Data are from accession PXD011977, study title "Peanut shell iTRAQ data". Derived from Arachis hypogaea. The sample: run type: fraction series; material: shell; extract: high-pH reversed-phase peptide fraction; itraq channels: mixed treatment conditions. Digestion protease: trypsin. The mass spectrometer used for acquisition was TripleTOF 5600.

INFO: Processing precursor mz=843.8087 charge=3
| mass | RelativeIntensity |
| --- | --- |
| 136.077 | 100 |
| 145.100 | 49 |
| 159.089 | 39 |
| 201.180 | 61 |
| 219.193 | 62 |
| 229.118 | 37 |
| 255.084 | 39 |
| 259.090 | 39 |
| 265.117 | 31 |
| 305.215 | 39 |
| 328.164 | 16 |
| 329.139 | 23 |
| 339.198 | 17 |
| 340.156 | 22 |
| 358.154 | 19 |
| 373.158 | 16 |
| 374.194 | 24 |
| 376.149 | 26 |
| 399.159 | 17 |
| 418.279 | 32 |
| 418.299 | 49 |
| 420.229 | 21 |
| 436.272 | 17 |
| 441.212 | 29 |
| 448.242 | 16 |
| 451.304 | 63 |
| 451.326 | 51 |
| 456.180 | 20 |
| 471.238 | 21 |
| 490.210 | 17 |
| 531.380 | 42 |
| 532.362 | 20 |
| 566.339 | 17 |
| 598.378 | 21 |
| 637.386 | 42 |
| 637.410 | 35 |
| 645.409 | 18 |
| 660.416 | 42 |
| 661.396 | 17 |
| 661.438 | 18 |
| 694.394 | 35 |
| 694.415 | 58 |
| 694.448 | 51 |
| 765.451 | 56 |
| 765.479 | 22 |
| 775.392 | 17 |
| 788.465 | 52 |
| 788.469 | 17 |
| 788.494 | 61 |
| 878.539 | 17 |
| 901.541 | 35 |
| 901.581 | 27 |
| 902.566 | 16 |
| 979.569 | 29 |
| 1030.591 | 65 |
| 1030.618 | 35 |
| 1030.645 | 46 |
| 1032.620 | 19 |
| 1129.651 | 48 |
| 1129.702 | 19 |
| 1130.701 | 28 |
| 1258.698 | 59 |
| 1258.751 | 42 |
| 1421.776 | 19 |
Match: [+304.2054]-LLEQLEVEYETLAGWK[+304.2054], 0.75
Fragment annotation:
- 136.077: Y immonium
- 159.089: W immonium
- 339.198: y3-NH3(2+)
- 418.299: b1
- 451.326: y1
- 531.380: b2
- 637.386: y2
- 660.416: b3
- 694.415: y3
- 765.451: y4
- 788.494: b4
- 878.539: y5
- 901.581: b5
- 979.569: y6
- 1030.618: b6
- 1258.698: b8
- 1421.776: b9